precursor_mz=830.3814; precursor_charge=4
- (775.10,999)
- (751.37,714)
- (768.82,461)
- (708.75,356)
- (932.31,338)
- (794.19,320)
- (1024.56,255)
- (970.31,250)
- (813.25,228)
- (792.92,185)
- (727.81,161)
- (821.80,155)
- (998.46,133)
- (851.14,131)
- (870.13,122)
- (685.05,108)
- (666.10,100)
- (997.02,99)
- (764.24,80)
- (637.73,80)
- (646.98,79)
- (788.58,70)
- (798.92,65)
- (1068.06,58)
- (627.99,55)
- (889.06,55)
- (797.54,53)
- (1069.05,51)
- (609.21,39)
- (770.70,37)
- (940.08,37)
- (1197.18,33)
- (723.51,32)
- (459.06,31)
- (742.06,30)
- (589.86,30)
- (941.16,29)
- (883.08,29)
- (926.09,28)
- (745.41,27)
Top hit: (+229.16)-LK(+229.16)TDNAGDQHGGGGGGGGGAGAAGGGGGGENYDD (almost certain, 99%)
Mods: a TMT 6/10/11-plex tag on the N-terminus and a TMT 6/10/11-plex tag on K2 | Theoretical neutral mass: 3317.4935 Da | Matched intensity: 13% | Bond coverage: 6 of 33 | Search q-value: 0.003 | Protein match: Heterogeneous nuclear ribonucleoprotein L (HNRNPL, P14866) | Measured neutral mass: 3317.496 Da | Stretches of unproven order: L1-G18, G19-A22, G28-D34
Peak labels:
- (775.10,999) "?"
- (751.37,714) "?"
- (768.82,461) "y7"
- (708.75,356) "?"
- (932.31,338) "?"
- (794.19,320) "?"
- (1024.56,255) "?"
- (970.31,250) "?"
- (813.25,228) "?"
- (792.92,185) "?"
- (727.81,161) "?"
- (821.80,155) "?"
- (998.46,133) "b18^2"
- (851.14,131) "?"
- (870.13,122) "?"
- (685.05,108) "?"
- (666.10,100) "?"
- (997.02,99) "y11"
- (764.24,80) "?"
- (637.73,80) "?"
- (646.98,79) "?"
- (788.58,70) "?"
- (798.92,65) "?"
- (1068.06,58) "y12"
- (627.99,55) "?"
- (889.06,55) "?"
- (797.54,53) "?"
- (1069.05,51) "?"
- (609.21,39) "?"
- (770.70,37) "?"
- (940.08,37) "y10"
- (1197.18,33) "?"
- (723.51,32) "?"
- (459.06,31) "?"
- (742.06,30) "?"
- (589.86,30) "?"
- (941.16,29) "?"
- (883.08,29) "y9"
- (926.09,28) "?"
- (745.41,27) "?"

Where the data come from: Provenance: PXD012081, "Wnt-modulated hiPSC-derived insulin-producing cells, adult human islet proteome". This one is from Homo sapiens. The sample: run type: fraction series; material: hiPSC-derived pancreatic endocrine cells and adult pancreatic islets (mixed in TMT pool); extract: basic pH reversed-phase peptide fraction. Enzyme used for proteolysis: trypsin. The instrument was Orbitrap Fusion, and the fragmentation method was CID. The fragment scans are low resolution (about ±0.5 m/z).